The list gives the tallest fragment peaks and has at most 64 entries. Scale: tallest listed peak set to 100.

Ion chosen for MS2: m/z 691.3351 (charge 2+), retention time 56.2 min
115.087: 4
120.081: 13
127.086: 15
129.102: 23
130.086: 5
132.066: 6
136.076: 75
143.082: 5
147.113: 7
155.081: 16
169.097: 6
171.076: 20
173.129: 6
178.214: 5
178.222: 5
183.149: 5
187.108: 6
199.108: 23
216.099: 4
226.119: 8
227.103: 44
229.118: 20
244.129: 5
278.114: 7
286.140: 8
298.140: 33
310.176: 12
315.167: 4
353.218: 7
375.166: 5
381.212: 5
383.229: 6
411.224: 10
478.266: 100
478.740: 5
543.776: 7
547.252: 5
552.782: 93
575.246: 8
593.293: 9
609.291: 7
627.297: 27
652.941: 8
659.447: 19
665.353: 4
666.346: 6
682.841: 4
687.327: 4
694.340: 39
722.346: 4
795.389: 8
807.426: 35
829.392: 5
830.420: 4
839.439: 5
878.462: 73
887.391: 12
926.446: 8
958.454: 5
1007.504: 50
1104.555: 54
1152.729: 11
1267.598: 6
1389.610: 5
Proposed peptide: GGYPEAITDPAYK, confident
Monoisotopic mass: 1380.6561 Da
Share of listed intensity explained: 72%
Cleavages seen: 10 of 12
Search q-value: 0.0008
Measured neutral mass: 1380.656 Da
Order taken from the database: G1-Y3
Peak annotations:
ion	m/z
y1-H2O	129.102
y1-NH3	130.086
imm Y	136.076
y1	147.113
internal PA	169.097
internal PE-CO	199.108
internal PE	227.103
b3	278.114
internal PEA	298.140
y2	310.176
b4	375.166
y3	381.212
internal PEAI	411.224
y4	478.266
y10-H2O++	543.776
a6	547.252
y10++	552.782
b6	575.246
y5	593.293
internal PEAITD	627.297
y6	694.340
y7	807.426
y8	878.462
y9	1007.504
y10	1104.555

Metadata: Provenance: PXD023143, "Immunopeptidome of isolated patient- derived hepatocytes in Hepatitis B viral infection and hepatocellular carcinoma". The biological material was derived from Homo sapiens. Conditions of this sample: extract: HLA-I bound peptides (immunoprecipitation). Enzyme: none (no digestion step). Fragment spectra were generated by HCD and measured on Orbitrap Fusion Lumos.